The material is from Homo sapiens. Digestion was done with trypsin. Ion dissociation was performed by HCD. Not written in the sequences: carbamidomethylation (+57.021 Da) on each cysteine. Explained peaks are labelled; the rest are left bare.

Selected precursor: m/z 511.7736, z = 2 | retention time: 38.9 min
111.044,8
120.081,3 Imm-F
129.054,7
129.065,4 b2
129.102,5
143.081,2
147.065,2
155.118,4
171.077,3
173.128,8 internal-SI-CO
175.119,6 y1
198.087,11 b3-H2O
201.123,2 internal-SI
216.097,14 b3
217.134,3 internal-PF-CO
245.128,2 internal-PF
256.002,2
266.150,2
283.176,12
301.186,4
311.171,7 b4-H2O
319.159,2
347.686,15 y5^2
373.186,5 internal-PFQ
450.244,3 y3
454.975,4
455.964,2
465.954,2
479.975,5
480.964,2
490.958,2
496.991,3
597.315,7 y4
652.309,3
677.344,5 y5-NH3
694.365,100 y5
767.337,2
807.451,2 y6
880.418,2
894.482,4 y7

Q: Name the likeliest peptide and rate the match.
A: {"GASIPFQFR": "confident, 99%"}

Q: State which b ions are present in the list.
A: b2 and b3.